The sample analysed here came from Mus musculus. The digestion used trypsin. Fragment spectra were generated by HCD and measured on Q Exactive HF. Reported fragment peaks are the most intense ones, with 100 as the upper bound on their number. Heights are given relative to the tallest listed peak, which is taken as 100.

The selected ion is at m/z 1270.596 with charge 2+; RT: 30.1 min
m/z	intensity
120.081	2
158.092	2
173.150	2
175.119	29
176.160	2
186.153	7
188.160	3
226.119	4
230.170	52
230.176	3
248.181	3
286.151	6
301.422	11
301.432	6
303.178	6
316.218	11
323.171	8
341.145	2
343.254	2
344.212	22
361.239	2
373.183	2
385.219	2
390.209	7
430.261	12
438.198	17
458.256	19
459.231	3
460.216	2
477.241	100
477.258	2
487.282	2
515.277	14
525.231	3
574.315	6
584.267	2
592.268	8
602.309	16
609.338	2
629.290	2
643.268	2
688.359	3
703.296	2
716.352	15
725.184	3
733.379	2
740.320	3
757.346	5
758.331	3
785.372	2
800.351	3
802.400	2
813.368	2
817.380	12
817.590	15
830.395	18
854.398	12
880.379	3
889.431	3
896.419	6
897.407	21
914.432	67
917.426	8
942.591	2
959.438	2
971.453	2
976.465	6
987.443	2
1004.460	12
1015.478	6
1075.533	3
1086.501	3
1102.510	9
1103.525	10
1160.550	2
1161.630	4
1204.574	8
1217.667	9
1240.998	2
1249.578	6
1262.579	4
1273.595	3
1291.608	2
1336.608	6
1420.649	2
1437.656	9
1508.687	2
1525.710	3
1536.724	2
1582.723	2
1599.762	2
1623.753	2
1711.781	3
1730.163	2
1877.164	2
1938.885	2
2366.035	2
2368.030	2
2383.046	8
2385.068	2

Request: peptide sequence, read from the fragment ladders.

The precursor has m/z 1270.596 and charge 2+, which gives a neutral mass of 2539.177 Da.

y ladder as read from the C-terminus, with water plus a proton (19.018) as the base:
y1 175.119: +156.101 = R
y2 303.178: +128.059 = Q
y3 390.209: +87.031 = S
y4 477.241: +87.032 = S
y5 592.268: +115.027 = D
y7 817.380: +225.112 = perhaps P + Q (order unknown)
y8 914.432: +97.052 = P
y9 1015.478: +101.046 = T
y10 1102.510: +87.032 = S
y11 1249.578: +147.068 = F
y12 1336.608: +87.030 = S
y13 1437.656: +101.048 = T
y14 1536.724: +99.068 = V
y15 1623.753: +87.029 = S
y(n) 1938.885: +315.132 = perhaps E + W (order unknown)
What is left from the last y ion to MH+: 601.30 = an unread stretch

Here is the b series, read from the N-terminus and starting from a proton (1.007):
b1 344.212: +343.205 = N with the terminal +229.16
b2 458.256: +114.044 = N
b3 515.277: +57.021 = G
b4 602.309: +87.032 = S
b5 716.352: +114.043 = N
b6 830.395: +114.043 = N
b7 917.426: +87.031 = S
b8 1004.460: +87.034 = S
b9 1103.525: +99.065 = V
b10 1204.574: +101.049 = T
b11 1291.608: +87.034 = S
b13 1525.710: +234.102 = perhaps A + Y, or F + S, or H + P (order unknown)

Partial sequence: (+229.16)-NNGSNNSSVTSFSTP<225.112>DSSQR.

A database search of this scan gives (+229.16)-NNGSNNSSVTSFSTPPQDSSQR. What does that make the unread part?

- PQ: calculated 225.111, observed 225.112
Calculated mass 2539.174 Da; observed 2539.177 Da.

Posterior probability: 0.99
Interpreted peaks: 120.081 (F immonium), 158.092 (y1-NH3), 175.119 (y1), 226.119 (int. PQ), 230.170 (tag ion), 286.151 (y2-NH3), 303.178 (y2), 316.218 (a1), 323.171 (int. PPQ), 341.145 (int. PQD), 344.212 (b1), 373.183 (y3-NH3), 390.209 (y3), 430.261 (a2), 438.198 (int. PPQD), 458.256 (b2), 459.231 (y4-H2O), 460.216 (y4-NH3), 477.241 (y4), 487.282 (a3), 515.277 (b3), 525.231 (int. PPQDS), 574.315 (a4), 592.268 (y5), 602.309 (b4), 643.268 (int. PQDSSQ), 688.359 (a5), 703.296 (y6-NH3), 716.352 (b5), 800.351 (y7-NH3), 802.400 (a6), 813.368 (b6-NH3), 817.380 (y7), 830.395 (b6), 889.431 (a7), 896.419 (y8-H2O), 897.407 (y8-NH3), 914.432 (y8), 917.426 (b7), 976.465 (a8), 1004.460 (b8), 1015.478 (y9), 1075.533 (a9), 1086.501 (b9-NH3), 1102.510 (y10), 1103.525 (b9), 1204.574 (b10), 1249.578 (y11), 1273.595 (b11-H2O), 1291.608 (b11), 1336.608 (y12), 1437.656 (y13), 1508.687 (b13-NH3), 1525.710 (b13), 1536.724 (y14), 1623.753 (y15), 1938.885 (y18)